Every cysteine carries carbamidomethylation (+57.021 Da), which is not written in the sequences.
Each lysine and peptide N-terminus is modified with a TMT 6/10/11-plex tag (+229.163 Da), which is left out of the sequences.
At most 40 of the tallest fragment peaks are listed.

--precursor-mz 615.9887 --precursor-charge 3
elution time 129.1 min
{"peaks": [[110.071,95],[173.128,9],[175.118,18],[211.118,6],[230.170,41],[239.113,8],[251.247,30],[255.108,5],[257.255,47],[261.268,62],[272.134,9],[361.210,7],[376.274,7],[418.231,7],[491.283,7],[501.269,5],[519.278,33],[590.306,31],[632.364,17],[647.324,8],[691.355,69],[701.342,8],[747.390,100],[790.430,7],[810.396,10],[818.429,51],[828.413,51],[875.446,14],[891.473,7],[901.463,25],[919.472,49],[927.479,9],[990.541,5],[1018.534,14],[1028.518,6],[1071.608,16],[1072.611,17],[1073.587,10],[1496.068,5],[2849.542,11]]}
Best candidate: MGTLDATVHTVMANR [0.99]
Mods: only the fixed ones
Precursor error: +0.2 ppm
Backbone bonds with an ion: 11 of 14
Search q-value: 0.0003
Protein match: protein disulfide-isomerase (MGAL_10B043772, A0A8B6FXU3)
Protein positions: 172-186
Measured neutral mass: 1844.944 Da
Peak annotations:
| m/z | ion |
|---|---|
| 175.118 | y1+ |
| 590.306 | y5+ |
| 691.355 | y6+ |
| 828.413 | y7+ |
| 927.479 | y8+ |
| 1028.518 | y9+ |
| 361.210 | b1+ |
| 418.231 | b2+ |
| 519.278 | b3+ |
| 632.364 | b4+ |
| 747.390 | b5+ |
| 818.429 | b6+ |
| 919.472 | b7+ |
| 1018.534 | b8+ |
| 272.134 | y2-NH3+ |
| 810.396 | y7-H2O+ |
| 501.269 | b3-H2O+ |
| 901.463 | b7-H2O+ |
| 491.283 | a3+ |
| 790.430 | a6+ |
| 891.473 | a7+ |
| 990.541 | a8+ |
| 211.118 | internal HT-CO |
| 239.113 | internal HT |
| 110.071 | imm H |
| 230.170 | cleaved tag |

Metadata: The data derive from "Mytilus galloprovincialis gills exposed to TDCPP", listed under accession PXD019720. Sample species: Mytilus galloprovincialis. Recorded for this sample: run type: fraction series; material: gills; mixed conditions: control, solvent control (acetone) and TDCPP 10 µg/L at 7 and 28 days; extract: high pH reversed-phase peptide fraction; fraction: fraction 6. The sample was digested using trypsin. MS/MS acquired on LTQ Orbitrap Elite.